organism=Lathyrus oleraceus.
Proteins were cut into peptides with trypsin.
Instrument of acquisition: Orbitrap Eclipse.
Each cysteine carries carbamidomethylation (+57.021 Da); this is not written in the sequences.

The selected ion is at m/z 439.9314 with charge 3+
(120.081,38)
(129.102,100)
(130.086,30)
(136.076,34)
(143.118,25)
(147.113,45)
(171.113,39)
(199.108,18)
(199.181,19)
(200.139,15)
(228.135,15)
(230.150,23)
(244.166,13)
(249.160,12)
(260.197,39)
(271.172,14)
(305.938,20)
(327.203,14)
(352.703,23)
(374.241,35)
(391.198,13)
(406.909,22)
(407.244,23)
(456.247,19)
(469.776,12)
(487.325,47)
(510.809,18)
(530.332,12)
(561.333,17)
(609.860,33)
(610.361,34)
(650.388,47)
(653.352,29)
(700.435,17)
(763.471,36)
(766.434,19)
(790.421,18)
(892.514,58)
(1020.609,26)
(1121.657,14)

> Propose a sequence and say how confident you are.
1. VPTKELYLNLK 0.99

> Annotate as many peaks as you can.
y(1)-H2O 129.102
y(1)-NH3 130.086
imm. Y 136.076
y(1) 147.113
int PT-CO 171.113
int PT 199.108
int LN-CO 200.139
int LN 228.135
int TK 230.150
y(4)++ 244.166
y(2) 260.197
int PTK 327.203
y(3) 374.241
int YLN 391.198
y(10)+++ 406.909
y(10)+++ isotope 407.244
int PTKE 456.247
y(4) 487.325
y(8)++ 510.809
y(9)++ 561.333
y(10)++ 609.860
y(10)++ isotope 610.361
y(5) 650.388
y(6) 763.471
y(7) 892.514
y(8) 1020.609
y(9) 1121.657